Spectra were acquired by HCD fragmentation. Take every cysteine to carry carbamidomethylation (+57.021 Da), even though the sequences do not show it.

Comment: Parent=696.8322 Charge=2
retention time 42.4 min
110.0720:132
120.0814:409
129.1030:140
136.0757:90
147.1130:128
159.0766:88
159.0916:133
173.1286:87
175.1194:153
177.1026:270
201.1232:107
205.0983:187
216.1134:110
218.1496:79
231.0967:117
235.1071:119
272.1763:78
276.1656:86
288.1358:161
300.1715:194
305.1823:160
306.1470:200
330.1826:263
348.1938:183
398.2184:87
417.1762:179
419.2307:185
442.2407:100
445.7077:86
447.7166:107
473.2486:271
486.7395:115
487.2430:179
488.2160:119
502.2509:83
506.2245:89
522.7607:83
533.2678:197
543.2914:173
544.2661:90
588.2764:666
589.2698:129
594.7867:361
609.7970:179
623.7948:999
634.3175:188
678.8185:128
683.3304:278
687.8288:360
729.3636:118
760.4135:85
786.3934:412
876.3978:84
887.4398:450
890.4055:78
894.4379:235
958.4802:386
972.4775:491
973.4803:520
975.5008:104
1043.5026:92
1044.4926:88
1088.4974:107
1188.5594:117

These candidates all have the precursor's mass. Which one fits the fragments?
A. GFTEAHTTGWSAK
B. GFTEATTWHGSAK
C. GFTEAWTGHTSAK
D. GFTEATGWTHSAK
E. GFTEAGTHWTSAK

GFTEATGWTHSAK, listed as D. The b and y ions that match come to 12 for A, 13 for B, 13 for C, 16 for D and 13 for E.

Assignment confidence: near certain, 99%
Fragment assignments: {"y8": 887.4398, "y7": 786.3934, "Imm-F": 120.0814, "y9": 958.4802, "y11 2+": 594.7867, "precursor-H2O 2+": 687.8288, "a2": 177.1026, "b3": 306.1470, "b2": 205.0983, "b4-H2O": 417.1762, "y5": 543.2914, "b3-H2O": 288.1358, "y3": 305.1823, "y1-H2O": 129.1030, "Imm-W": 159.0916, "Imm-H": 110.0720, "b6-H2O": 589.2698, "y1": 147.1130, "b5-H2O": 488.2160, "y6": 729.3636, "int TE": 231.0967, "y11": 1188.5594, "y2-NH3": 201.1232, "b10": 1088.4974, "y4": 442.2407, "y10 2+": 544.2661, "b5": 506.2245, "int TG": 159.0766, "y2": 218.1496}